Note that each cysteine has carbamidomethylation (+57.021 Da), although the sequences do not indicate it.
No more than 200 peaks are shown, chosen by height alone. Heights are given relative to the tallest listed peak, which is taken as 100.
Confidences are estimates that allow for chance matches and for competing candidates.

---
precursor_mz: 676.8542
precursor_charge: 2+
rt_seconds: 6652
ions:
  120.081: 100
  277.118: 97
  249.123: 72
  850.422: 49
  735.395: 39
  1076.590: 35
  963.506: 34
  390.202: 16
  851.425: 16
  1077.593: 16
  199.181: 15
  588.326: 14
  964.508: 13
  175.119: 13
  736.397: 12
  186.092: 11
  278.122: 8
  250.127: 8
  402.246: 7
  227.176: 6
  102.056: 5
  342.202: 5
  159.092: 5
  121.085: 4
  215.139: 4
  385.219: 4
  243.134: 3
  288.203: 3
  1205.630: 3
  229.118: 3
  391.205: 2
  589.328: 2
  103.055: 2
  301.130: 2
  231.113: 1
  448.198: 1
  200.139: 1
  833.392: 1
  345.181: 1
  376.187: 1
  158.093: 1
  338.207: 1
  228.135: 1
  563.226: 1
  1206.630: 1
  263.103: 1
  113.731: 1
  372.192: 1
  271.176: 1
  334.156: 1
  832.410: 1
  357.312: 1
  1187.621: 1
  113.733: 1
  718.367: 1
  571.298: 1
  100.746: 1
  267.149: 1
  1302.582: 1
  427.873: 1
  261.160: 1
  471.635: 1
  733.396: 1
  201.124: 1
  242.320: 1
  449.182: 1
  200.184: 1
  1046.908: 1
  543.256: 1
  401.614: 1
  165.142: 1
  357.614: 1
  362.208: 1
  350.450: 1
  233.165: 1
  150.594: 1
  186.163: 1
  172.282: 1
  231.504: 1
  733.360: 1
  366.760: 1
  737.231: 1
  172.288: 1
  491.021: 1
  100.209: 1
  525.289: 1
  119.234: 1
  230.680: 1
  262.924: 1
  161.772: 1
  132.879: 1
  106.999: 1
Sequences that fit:
1. FELLDFWNLR (99%)
Mods: none
Molecular formula: C66H93N15O16
Mass error: +1.0 ppm
Matched intensity: 95%
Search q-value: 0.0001
Ion assignments:
  102.056 immonium E
  120.081 immonium F
  121.085 immonium F+i
  158.093 y1-NH3
  159.092 immonium W
  175.119 y1
  199.181 int(LL-CO)
  200.139 int(NL-CO)
  200.184 int(LL-CO)+i
  201.124 int(LD-CO)
  215.139 int(EL-CO)
  227.176 int(LL)
  228.135 int(NL)
  229.118 int(LD)
  243.134 int(EL)
  249.123 a2
  250.127 a2+i
  263.103 int(DF)
  271.176 y2-NH3
  277.118 b2
  278.122 b2+i
  288.203 y2
  301.130 int(WN)
  334.156 int(FW)
  342.202 int(LLD)
  362.208 a3
  372.192 b3-H2O
  376.187 int(LDF)
  385.219 y3-NH3
  390.202 b3
  391.205 b3+i
  402.246 y3
  448.198 int(FWN)
  449.182 int(DFW)
  563.226 int(DFWN)
  571.298 y4-NH3
  588.326 y4
  589.328 y4+i
  718.367 y5-NH3
  735.395 y5
  736.397 y5+i
  832.410 y6-H2O
  833.392 y6-NH3
  850.422 y6
  851.425 y6+i
  963.506 y7
  964.508 y7+i
  1076.590 y8
  1077.593 y8+i
  1187.621 y9-H2O
  1205.630 y9
  1206.630 y9+i

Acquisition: Protease for the digest: trypsin. The experiment used Q Exactive as its mass spectrometer.